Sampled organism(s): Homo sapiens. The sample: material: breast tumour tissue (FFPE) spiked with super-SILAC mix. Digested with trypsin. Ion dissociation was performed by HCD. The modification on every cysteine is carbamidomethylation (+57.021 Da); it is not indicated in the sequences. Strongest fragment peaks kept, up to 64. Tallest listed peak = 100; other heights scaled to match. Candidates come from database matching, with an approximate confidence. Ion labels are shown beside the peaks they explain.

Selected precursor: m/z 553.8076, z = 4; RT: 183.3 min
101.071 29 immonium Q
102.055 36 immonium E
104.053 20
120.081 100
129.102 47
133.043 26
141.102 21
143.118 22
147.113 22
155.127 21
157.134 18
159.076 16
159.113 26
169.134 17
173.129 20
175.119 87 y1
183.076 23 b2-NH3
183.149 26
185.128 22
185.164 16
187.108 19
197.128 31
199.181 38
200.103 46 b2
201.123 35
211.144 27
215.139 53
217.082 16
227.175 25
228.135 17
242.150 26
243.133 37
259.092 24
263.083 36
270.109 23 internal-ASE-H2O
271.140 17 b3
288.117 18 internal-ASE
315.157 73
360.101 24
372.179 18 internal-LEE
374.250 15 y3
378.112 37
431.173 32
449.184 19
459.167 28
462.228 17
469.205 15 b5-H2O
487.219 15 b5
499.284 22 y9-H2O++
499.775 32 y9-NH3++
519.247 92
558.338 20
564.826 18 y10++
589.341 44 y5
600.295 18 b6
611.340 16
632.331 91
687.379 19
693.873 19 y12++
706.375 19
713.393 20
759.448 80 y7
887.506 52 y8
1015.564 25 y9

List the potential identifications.
AQASEILLEELQQGLSQAKR
Match confidence: almost certain, 99%

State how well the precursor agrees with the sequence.
Theory gives m/z 553.8038; the error is then +6.9 ppm.

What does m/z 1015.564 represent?
mz=1015.564; ion=y9; description=the last 9 residues (QQGLSQAKR), charge 1+